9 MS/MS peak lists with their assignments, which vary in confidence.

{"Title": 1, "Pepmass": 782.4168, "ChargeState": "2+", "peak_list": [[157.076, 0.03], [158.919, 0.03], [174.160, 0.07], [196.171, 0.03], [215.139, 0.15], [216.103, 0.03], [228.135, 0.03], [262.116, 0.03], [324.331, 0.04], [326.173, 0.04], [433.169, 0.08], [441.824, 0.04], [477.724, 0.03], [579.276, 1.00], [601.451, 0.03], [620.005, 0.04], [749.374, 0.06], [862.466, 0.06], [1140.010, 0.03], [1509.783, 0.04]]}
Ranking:
- ELTGSTLIAVPGYDK (confidence 60%)
Peak labels:
- y5, 579.28
- y7 +AV, 749.37
- y8 +I, 862.47
- b3-H2O, 326.17
- a2, 215.14
- int PGYD, 433.17

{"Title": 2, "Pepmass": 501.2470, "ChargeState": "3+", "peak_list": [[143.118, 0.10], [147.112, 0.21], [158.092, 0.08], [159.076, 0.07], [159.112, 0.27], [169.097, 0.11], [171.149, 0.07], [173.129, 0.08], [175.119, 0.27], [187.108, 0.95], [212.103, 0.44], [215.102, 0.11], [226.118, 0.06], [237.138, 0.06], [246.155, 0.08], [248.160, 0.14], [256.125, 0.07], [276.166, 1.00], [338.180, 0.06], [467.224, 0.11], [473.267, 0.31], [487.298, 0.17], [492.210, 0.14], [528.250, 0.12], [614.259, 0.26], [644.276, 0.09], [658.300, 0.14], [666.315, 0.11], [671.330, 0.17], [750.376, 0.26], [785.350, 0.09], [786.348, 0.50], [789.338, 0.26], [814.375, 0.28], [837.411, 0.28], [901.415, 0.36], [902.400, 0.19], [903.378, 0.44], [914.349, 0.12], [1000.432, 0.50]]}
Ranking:
- AGVHVDSFDTPQTK (confidence 90%)
Molecular formula: C65H100N18O23
Cleavages seen: 4 of 13
Residues the ladder does not order: A1-S7, F8-T10, P11-Q12
Peak labels:
- y1 +K, 147.11
- y2 +T, 248.16
- y4 +PQ, 473.27
- y4^2+, 237.14
- b7, 666.32
- y6-H2O, 671.33

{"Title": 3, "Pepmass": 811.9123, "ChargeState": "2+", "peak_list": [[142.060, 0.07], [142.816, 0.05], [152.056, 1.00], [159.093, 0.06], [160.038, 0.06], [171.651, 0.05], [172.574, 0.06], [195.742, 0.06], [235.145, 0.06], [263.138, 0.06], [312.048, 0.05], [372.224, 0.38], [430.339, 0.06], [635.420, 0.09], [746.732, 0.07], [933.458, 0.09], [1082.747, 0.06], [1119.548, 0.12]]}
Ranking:
- VYQIWFEDGLPQK (confidence 90%)
Molecular formula: C78H111N17O21
Cleavages seen: 4 of 12
Residues the ladder does not order: V1-Y2, Q3-I4, F6-L10, P11-K13
Peak labels:
- y3 +PQK, 372.22
- y8, 933.46
- y9 +W, 1119.55
- b2 +VY, 263.14
- a2, 235.15
- W immonium, 159.09

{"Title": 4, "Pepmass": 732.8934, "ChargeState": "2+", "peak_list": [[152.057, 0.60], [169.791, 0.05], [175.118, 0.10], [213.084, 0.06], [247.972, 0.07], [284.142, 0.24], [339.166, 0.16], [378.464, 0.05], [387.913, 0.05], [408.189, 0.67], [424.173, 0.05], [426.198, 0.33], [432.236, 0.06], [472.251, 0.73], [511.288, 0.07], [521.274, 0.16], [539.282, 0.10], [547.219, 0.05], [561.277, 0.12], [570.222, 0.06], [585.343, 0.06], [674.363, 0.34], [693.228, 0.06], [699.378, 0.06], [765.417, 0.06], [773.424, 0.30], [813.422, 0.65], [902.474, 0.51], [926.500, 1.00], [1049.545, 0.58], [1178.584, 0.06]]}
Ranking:
- [Gln->pyro-Glu]-QLNSIINNLPAER (confidence 99%)
Molecular formula: C63H105N19O21
Cleavages seen: 7 of 12
Residues the ladder does not order: Q1-N3, N8-L9, P10-E12
Peak labels:
- y1 +R, 175.12
- y4 +PAE, 472.25
- y6 +NL, 699.38
- y7 +N, 813.42
- y8 +I, 926.50
- b3 +[Gln->pyro-Glu]-QLN, 339.17
- b4 +S, 426.20
- b5 +I, 539.28
- y9-H2O^2+, 511.29
- b4-H2O, 408.19
- b5-H2O, 521.27

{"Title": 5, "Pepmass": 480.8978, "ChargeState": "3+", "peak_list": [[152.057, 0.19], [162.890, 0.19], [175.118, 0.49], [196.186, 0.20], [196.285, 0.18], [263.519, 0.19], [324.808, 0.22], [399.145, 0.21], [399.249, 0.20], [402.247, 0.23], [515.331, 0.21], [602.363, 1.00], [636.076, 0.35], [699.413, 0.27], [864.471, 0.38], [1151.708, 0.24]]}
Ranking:
- FSDSSMSPSLLNR (confidence 90%)
Molecular formula: C60H97N17O22S
Cleavages seen: 5 of 12
Residues the ladder does not order: F1-S7, L11-N12
Peak labels:
- y1 +R, 175.12
- y3 +LN, 402.25
- y4 +L, 515.33
- y5 +S, 602.36
- y6 +P, 699.41

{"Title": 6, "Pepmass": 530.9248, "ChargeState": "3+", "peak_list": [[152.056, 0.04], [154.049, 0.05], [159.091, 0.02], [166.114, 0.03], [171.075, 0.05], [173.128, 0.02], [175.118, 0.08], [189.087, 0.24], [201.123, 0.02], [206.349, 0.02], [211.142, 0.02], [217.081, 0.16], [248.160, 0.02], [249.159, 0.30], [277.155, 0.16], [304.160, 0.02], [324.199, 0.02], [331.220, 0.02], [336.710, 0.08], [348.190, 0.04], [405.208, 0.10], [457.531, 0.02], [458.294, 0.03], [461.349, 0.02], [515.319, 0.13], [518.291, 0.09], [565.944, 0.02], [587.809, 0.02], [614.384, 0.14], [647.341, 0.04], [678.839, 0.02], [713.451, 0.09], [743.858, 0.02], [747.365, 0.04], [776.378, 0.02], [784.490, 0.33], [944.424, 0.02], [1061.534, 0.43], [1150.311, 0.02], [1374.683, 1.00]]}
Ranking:
- SEAERELEELTER (confidence 99%)
Molecular formula: C64H107N19O28
Cleavages seen: 8 of 12
Residues the ladder does not order: S1-E2, A3-E4, R5-L7
Peak labels:
- y1 +R, 175.12
- y2 +E, 304.16
- y3 +T, 405.21
- y4 +L, 518.29
- y5 +E, 647.34
- y6 +E, 776.38
- y9^2+ +REL, 587.81
- y11 +AE, 1374.68
- b2 +SE, 217.08
- b8, 944.42
- y11-H2O^2+, 678.84
- y12-NH3^2+, 743.86
- a2, 189.09

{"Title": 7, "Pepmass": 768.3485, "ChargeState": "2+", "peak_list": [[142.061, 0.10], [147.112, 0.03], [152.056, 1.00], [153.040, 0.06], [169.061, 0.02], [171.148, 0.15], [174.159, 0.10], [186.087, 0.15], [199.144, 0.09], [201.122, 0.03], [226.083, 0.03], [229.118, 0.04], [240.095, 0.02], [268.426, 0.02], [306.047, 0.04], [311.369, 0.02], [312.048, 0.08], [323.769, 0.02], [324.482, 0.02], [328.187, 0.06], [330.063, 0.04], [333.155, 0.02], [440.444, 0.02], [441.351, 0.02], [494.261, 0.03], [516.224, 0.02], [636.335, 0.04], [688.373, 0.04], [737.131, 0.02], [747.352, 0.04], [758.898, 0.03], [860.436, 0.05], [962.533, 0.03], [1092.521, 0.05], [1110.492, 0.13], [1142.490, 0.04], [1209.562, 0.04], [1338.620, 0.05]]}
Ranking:
- GQEETMLDEVEQK (confidence 90%)
Molecular formula: C62H102N16O27S
Cleavages seen: 5 of 12
Residues the ladder does not order: G1-Q2, T5-M6, D8-Q12
Peak labels:
- y1 +K, 147.11
- y6, 747.35
- y7 +L, 860.44
- y9 +TM, 1092.52
- b2 +GQ, 186.09
- b2-NH3, 169.06

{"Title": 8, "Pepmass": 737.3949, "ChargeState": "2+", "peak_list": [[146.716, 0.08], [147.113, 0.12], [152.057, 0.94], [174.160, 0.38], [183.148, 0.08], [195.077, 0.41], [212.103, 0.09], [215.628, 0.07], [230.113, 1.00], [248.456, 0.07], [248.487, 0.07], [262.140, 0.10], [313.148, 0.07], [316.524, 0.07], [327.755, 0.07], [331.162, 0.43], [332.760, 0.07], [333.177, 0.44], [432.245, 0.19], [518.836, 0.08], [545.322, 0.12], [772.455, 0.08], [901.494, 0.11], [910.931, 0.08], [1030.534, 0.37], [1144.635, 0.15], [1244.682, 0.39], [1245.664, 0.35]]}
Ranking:
- TQTLEENLLVADK (confidence 99%)
Molecular formula: C63H108N16O24
Cleavages seen: 9 of 12
Residues the ladder does not order: T1-Q2, N7-L9
Peak labels:
- y1 +K, 147.11
- y2 +D, 262.14
- y3 +A, 333.18
- y4 +V, 432.25
- y7 +NLL, 772.46
- y8 +E, 901.49
- y9 +E, 1030.53
- y11 +TL, 1244.68
- b2 +TQ, 230.11
- b3 +T, 331.16
- b2-H2O, 212.10
- b3-H2O, 313.15

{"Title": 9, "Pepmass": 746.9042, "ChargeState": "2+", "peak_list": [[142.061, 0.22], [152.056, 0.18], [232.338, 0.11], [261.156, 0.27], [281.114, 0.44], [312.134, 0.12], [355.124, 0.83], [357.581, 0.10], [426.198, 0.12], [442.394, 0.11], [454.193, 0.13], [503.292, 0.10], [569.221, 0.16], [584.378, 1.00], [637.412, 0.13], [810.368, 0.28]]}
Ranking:
- [Gln->pyro-Glu]-QDQVDQLVPLINK (confidence 99%)
Molecular formula: C66H109N17O22
Cleavages seen: 6 of 12
Residues the ladder does not order: Q1-Q3, Q6-L7, P9-I11, N12-K13
Peak labels:
- y2 +NK, 261.16
- y5 +PLI, 584.38
- b3 +[Gln->pyro-Glu]-QDQ, 355.12
- b4 +V, 454.19
- b5 +D, 569.22
- b7 +QL, 810.37
- a4, 426.20

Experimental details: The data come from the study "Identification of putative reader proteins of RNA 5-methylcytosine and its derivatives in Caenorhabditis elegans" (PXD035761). The specimen is from Caenorhabditis elegans. Digestion: trypsin. The data come from Q Exactive. Fragments with a clear isotope pattern were recalculated as singly charged ions.